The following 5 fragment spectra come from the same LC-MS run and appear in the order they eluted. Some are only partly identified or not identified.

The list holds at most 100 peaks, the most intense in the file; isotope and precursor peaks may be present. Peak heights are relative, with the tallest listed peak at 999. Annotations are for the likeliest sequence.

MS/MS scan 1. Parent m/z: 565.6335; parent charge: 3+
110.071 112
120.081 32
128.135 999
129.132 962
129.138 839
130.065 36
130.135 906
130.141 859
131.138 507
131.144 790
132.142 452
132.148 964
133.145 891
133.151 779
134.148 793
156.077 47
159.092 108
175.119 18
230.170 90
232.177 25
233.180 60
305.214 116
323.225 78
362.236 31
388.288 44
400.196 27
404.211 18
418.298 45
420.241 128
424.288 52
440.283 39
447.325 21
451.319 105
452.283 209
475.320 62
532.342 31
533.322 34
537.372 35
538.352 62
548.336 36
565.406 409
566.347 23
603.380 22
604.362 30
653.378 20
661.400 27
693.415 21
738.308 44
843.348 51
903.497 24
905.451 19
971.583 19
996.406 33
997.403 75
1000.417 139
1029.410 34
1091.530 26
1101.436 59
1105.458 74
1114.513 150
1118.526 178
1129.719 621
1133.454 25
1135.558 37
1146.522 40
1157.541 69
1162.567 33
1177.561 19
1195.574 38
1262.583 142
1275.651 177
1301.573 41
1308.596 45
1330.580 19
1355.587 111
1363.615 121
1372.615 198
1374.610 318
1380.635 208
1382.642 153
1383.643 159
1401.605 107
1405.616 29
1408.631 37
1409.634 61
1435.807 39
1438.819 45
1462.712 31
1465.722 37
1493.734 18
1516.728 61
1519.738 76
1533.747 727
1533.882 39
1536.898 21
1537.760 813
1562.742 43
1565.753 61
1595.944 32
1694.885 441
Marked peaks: y1 +K[+304.2071] at 451.32, y2 +S at 538.35, y3 +D at 653.38, y5 +TE[+21.9819] at 905.45, y6 +W at 1091.53, y7 +A at 1162.57, y8 +I at 1275.65, b1 +[+304.2071]-D at 420.24, b2 +I at 533.32, b3 +A at 604.36, b7 at 1157.54, parent at 1694.89, imm. W at 159.09, cleaved tag at 305.21, tag reporter at 128.14, tag reporter at 129.13, tag reporter at 129.14, tag reporter at 130.14, tag reporter at 130.14, tag reporter at 131.14, tag reporter at 131.14, tag reporter at 132.14, tag reporter at 132.15, tag reporter at 133.15, tag reporter at 133.15, tag reporter at 134.15
Possible sequences:
  [+304.2071]-DIAWTEDSK[+304.2071] with a sodium ion in place of a proton (+21.982 Da); the site is not settled (about even, 40%)

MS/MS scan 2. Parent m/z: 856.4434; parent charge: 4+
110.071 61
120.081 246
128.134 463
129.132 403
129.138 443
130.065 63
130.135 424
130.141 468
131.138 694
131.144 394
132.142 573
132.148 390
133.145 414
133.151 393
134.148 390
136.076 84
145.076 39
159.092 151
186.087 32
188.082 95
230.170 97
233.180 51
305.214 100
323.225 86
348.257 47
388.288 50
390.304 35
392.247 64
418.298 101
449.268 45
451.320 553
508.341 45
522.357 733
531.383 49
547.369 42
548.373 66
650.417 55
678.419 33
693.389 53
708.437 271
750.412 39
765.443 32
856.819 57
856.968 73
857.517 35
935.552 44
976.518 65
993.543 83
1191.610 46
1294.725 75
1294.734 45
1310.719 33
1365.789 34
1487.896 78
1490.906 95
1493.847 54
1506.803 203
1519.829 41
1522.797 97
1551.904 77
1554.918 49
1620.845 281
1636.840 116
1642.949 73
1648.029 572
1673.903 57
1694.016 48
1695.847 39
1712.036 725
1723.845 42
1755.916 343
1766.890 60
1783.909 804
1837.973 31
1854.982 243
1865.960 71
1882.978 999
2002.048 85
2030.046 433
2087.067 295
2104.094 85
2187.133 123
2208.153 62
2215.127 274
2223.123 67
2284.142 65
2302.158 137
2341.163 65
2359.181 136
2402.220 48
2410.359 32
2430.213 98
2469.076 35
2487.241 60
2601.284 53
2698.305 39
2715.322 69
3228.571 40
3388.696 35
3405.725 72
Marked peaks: y1 +K[+304.2071] at 451.32, y2 +A at 522.36, y3 +W at 708.44, y6 +GNN at 993.54, b1 +[+304.2071]-S at 392.25, b2 +G at 449.27, b4 +PF at 693.39, b5 +G at 750.41, b9 at 1294.73, b11 +P[+15.9949]D at 1522.80, b12 +N at 1636.84, b13 +F at 1783.91, b14 +V at 1882.98, b15 +F at 2030.05, b16 +G at 2087.07, b17 +Q at 2215.13, b18 +S at 2302.16, b19 +G at 2359.18, b20 +A at 2430.21, b21 +G at 2487.24, b22 +N at 2601.28, b23 +N at 2715.32, y6-17 at 976.52, y9-17 at 1191.61, b13-17 at 1766.89, b14-17 at 1865.96, b18-18 at 2284.14, b19-18 at 2341.16, b23-17 at 2698.31, a13 at 1755.92, a14 at 1854.98, a15 at 2002.05, a17 at 2187.13, a20 at 2402.22, internal GQ at 186.09, imm. F at 120.08, imm. W at 159.09, cleaved tag at 305.21, tag reporter at 128.13, tag reporter at 129.13, tag reporter at 129.14, tag reporter at 130.14, tag reporter at 130.14, tag reporter at 131.14, tag reporter at 131.14, tag reporter at 132.14, tag reporter at 132.15, tag reporter at 133.15, tag reporter at 133.15, tag reporter at 134.15
Possible sequences:
  [+304.2071]-SGPFGQIFRP[+15.9949]DNFVFGQSGAGNNWAK[+304.2071] (more likely than not, 65%)

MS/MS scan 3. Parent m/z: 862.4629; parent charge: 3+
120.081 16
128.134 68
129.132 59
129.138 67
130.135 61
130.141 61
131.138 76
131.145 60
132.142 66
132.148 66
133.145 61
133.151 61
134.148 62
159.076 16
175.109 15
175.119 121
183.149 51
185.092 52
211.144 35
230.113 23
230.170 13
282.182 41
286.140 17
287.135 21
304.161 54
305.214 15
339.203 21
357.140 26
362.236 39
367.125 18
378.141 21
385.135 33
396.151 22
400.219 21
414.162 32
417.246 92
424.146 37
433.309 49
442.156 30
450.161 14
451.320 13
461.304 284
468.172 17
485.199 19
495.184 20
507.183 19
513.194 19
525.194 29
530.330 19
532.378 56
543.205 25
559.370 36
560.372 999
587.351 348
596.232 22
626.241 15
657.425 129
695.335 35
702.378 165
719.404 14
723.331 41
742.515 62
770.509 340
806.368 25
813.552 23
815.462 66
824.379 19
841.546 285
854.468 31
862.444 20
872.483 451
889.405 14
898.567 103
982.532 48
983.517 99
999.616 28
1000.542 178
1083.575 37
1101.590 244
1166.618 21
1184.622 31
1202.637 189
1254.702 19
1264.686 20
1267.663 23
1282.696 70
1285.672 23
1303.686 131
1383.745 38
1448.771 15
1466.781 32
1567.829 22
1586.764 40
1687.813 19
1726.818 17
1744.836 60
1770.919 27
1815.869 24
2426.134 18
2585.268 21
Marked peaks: y1 +R at 175.12, y2 +E at 304.16, y3 +L at 417.25, y4 +L at 530.33, y5 +G at 587.35, y6 +D at 702.38, y7 +L at 815.46, y8 +G at 872.48, y9 +Q at 1000.54, y10 +T at 1101.59, y11 +T at 1202.64, y12 +T at 1303.69, y15 +DGE[-18.0106] at 1586.76, y16 +T at 1687.81, y17 +G at 1744.84, y18 +A at 1815.87, b1 +[+304.2071]-G at 362.24, b2 +V at 461.30, b3 +V at 560.37, b4 +P at 657.43, b5 +L at 770.51, b6 +A at 841.55, b7 +G at 898.57, b8 +T at 999.62, b11 +DGE[-18.0106] at 1282.70, b12 +T at 1383.75, b16 at 1770.92, y2-17 at 287.14, y3-17 at 400.22, y8-18 at 854.47, y9-18 at 982.53, y9-17 at 983.52, y10-18 at 1083.58, y11-18 at 1184.62, y12-18 at 1285.67, y17-18 at 1726.82, b11-18 at 1264.69, b13-18 at 1466.78, b14-18 at 1567.83, a2 at 433.31, a3 at 532.38, a5 at 742.52, a6 at 813.55, a11 at 1254.70, internal GT at 159.08, internal PL-28 at 183.15, internal PL at 211.14, internal TQ at 230.11, internal PLA at 282.18, internal GLD at 286.14, internal PLAG at 339.20, internal TDGE[-18.0106] at 385.14, cleaved tag at 305.21, tag reporter at 128.13, tag reporter at 129.13, tag reporter at 129.14, tag reporter at 130.14, tag reporter at 130.14, tag reporter at 131.14, tag reporter at 131.15, tag reporter at 132.14, tag reporter at 132.15, tag reporter at 133.15, tag reporter at 133.15, tag reporter at 134.15
Possible sequences:
  [+304.2071]-GVVPLAGTDGE[-18.0106]TTTQGLDGLLER (about even, 45%)
  [+304.2071]-GVVPLAGTD[-18.0106]GETTTQGLDGLLER (about even, 40%)
Species: Rattus norvegicus

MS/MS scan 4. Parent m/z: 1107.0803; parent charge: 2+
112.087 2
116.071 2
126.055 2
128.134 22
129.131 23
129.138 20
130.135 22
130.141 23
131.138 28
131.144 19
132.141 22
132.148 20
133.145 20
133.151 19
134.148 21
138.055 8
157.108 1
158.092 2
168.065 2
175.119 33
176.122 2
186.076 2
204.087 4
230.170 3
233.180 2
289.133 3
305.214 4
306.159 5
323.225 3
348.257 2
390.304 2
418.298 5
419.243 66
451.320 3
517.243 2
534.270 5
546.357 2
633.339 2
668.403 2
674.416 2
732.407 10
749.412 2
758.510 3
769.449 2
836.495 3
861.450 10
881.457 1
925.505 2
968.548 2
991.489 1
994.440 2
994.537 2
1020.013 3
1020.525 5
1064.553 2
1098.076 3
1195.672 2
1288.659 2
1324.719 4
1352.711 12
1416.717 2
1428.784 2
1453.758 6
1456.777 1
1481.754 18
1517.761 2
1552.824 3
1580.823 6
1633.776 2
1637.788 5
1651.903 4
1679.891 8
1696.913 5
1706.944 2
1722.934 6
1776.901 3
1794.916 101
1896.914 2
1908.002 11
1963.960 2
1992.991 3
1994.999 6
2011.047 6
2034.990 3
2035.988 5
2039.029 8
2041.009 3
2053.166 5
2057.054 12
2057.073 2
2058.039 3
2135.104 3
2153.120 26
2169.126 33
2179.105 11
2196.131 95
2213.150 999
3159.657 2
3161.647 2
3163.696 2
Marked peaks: y1 +R at 175.12, y2 +M at 306.16, y3 +I at 419.24, y4 +D at 534.27, y5 +V at 633.34, y6 +V at 732.41, y7 +E at 861.45, b1 +[+304.2071]-L at 418.30, b2 +Q at 546.36, b3 +Q at 674.42, b9 at 1352.71, b10 +E at 1481.75, b11 +V at 1580.82, b12 +V at 1679.89, b13 +D at 1794.92, b14 +I at 1908.00, b15 +M at 2039.03, y1-18 at 157.11, y1-17 at 158.09, y2-17 at 289.13, y4-17 at 517.24, b13-18 at 1776.90, a1 at 390.30, a9 at 1324.72, a10 at 1453.76, a11 at 1552.82, a12 at 1651.90, a15 at 2011.05, parent-18(2+) at 1098.08, parent at 2213.15, imm. R-17 at 112.09, cleaved tag at 305.21, tag reporter at 128.13, tag reporter at 129.13, tag reporter at 129.14, tag reporter at 130.14, tag reporter at 130.14, tag reporter at 131.14, tag reporter at 131.14, tag reporter at 132.14, tag reporter at 132.15, tag reporter at 133.15, tag reporter at 133.15, tag reporter at 134.15, y1 M+1 at 176.12
Possible sequences:
  [+304.2071]-LQQTQAQVEEVVDIMR plus a sodium ion in place of a proton (+21.982 Da), site not determined (about even, 40%)

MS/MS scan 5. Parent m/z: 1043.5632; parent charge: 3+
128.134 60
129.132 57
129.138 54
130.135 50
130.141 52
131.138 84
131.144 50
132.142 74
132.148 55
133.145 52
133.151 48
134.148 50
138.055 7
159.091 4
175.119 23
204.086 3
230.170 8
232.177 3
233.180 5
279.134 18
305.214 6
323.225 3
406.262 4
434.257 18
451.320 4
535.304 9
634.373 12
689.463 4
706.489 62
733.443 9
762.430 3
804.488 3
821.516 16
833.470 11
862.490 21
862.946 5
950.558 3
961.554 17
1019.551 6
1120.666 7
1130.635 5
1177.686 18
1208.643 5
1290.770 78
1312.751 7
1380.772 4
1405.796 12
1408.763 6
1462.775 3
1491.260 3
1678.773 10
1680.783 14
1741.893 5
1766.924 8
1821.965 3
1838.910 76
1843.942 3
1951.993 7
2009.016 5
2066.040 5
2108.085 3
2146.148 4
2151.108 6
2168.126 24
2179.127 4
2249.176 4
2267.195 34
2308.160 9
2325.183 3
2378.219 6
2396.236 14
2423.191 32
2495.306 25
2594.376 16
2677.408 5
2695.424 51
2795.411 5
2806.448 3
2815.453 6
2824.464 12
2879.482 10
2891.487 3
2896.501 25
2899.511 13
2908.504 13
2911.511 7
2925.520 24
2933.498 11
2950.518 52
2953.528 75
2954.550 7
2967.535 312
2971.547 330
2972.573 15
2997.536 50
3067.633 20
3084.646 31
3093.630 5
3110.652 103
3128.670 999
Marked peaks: no assignments
Possible sequences: unidentified

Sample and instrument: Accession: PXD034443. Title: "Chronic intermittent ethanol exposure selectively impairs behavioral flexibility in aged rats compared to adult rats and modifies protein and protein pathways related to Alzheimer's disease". The analysed material came from Rattus norvegicus. Recorded for this sample: material: hippocampus; time: aged (70 weeks old at start); tmt mix: ethanol gavage and water gavage rats; fraction: 20. Peptides were produced with trypsin as the protease. Instrument used: Q Exactive HF.